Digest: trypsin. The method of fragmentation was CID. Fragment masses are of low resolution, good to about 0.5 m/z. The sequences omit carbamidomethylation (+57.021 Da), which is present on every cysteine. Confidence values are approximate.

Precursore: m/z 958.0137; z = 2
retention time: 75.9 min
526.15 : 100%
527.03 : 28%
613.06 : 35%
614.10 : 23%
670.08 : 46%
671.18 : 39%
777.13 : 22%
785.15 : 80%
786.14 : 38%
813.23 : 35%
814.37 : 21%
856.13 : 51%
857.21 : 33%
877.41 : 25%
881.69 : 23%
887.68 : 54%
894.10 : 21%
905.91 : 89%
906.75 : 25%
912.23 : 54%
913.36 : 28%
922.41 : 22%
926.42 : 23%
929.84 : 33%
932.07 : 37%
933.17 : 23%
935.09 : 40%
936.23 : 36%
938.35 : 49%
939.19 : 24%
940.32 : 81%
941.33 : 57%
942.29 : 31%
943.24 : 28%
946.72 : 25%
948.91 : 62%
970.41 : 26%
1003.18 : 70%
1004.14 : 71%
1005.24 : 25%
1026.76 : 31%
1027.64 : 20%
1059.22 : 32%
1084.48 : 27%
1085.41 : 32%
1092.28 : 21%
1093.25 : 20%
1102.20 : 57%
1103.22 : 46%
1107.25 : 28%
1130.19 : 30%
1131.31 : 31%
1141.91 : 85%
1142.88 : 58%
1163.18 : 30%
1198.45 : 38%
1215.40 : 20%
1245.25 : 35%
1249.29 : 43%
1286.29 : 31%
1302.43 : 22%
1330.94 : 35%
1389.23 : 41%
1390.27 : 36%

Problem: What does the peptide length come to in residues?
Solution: 20 residues.

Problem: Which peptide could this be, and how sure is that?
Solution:
- LSSELVAIVFADGSPAGGPK [near certain]

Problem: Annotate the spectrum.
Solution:
* 526.15 = y6
* 785.15 = y9
* 1003.18 = y11
* 948.91 = p-H2O(2+)
* 1102.20 = y12
* 912.23 = b9
* 856.13 = y10
* 1103.22 = y12 iso1
* 670.08 = y8
* 786.14 = y9 iso1
* 813.23 = b8
* 613.06 = y7
* 857.21 = y10 iso1
* 1286.29 = y14
* 913.36 = b9 iso1
* 527.03 = y6 iso1
* 1302.43 = b13
* 1215.40 = y13